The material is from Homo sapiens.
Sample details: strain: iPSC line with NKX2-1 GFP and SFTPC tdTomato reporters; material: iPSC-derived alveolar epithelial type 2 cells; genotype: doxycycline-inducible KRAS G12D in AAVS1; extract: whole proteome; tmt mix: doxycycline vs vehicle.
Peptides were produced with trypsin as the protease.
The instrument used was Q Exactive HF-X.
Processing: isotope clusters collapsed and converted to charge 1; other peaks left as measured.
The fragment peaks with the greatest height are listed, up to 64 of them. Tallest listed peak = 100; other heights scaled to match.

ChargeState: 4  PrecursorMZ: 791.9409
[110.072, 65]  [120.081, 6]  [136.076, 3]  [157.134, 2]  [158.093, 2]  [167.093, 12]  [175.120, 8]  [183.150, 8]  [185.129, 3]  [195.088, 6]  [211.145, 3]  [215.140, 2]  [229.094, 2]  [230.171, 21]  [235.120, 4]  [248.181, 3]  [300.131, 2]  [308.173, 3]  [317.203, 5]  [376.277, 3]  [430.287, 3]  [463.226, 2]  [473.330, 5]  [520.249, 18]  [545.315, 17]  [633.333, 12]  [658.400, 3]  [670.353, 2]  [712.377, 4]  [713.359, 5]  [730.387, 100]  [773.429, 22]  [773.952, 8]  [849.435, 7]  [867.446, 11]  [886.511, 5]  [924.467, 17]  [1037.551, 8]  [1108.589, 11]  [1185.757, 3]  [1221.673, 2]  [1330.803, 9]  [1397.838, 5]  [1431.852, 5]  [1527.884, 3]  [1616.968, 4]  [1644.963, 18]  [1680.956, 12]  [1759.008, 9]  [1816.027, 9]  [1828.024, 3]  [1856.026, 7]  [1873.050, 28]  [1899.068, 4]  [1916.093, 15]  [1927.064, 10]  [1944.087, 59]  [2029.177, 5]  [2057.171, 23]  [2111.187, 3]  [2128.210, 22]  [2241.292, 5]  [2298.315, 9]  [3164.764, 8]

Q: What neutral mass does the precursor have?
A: That works out to 3163.734 Da: (m/z − 1.00728) × 4.

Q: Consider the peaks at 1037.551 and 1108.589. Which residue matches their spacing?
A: Gap: 71.038 | Match: alanine (A) | Residue mass: 71.037

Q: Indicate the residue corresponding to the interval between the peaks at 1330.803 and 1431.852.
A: Peak-to-peak difference 101.049; matches threonine (T), residue mass 101.048.

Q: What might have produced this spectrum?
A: (tmt)-SLDLDISK(tmt)TNVNGGAIALGHPLGGSGSR (prob. 0.99)

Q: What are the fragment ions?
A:
y8 730.39
H immonium 110.07
b15 1944.09
b14 1873.05
b16 2057.17
b17 2128.21
b5 773.43
cleaved tag 230.17
b11 1644.96
y6 520.25
y10 924.47
b3 545.32
a15 1916.09
y7 633.33
internal GH-CO 167.09
y12 1108.59
y9 867.45
b15-NH3 1927.06
b8 1330.80
b12 1759.01
b19 2298.32
b13 1816.03
precursor 3164.76
y1 175.12
internal PL-CO 183.15
y11 1037.55
y9-H2O 849.44
b14-NH3 1856.03
internal GH 195.09
b18 2241.29
b9 1431.85
y8-NH3 713.36
b6 886.51
a16 2029.18
b1 317.20
a11 1616.97
y8-H2O 712.38
internal HP 235.12
b17-NH3 2111.19
internal AI 185.13
internal PL 211.15
b4 658.40
internal LGH 308.17
b2 430.29
b10-H2O 1527.88
internal NGGA 300.13
internal AI-CO 157.13
y5 463.23
internal NGG 229.09
y13 1221.67
y1-NH3 158.09

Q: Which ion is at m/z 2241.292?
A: You are looking at b18 at m/z 2241.292, which corresponds to the first 18 residues (SLDLDISKTNVNGGAIAL), charge 1+.